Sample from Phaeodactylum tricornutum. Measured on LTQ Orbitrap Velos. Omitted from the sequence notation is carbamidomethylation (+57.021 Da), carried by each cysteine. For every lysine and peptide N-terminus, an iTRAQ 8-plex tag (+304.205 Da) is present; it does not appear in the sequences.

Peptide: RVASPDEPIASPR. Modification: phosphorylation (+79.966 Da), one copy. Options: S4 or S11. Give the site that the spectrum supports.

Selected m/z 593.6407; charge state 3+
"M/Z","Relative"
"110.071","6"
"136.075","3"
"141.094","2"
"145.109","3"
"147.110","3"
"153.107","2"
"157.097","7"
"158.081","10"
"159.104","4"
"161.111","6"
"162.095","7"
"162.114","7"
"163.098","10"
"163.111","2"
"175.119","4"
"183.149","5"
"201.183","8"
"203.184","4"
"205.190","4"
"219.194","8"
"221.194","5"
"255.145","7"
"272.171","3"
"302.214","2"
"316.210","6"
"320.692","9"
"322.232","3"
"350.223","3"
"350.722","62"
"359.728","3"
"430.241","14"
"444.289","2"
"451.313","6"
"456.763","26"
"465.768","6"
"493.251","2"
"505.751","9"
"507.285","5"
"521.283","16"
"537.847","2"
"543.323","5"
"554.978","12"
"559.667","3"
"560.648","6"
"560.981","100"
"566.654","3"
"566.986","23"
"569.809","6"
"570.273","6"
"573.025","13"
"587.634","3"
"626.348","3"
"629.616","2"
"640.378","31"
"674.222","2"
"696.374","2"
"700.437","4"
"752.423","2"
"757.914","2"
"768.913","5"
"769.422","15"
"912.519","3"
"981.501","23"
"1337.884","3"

A fit to y(6) at 640.378, y(7) at 769.422 and y(9) at 981.501 is obtained with S4 and not with S11. The residue carrying it is S4: RVAS(ph)PDEPIASPR.

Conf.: very strong, 99%
Explained peaks: y(1) (175.119); y(2) (272.171); y(4) (430.241); y(5) (543.323); y(6) (640.378); y(6) 2+ (320.692); y(7) (769.422); y(9) (981.501); b(3) 2+ (316.210); b(6) 2+ (505.751); b(7) 2+ (570.273); y(2)-NH3 (255.145); b(4)-H3PO4 (700.437); b(4)-H3PO4 2+ (350.722); b(6)-H3PO4 (912.519); b(6)-H3PO4 2+ (456.763); b(7)-H3PO4 2+ (521.283); b(8)-H3PO4 2+ (569.809); b(9)-H3PO4 2+ (626.348); prec-H3PO4 3+ (560.981); prec-H2O 3+ (587.634)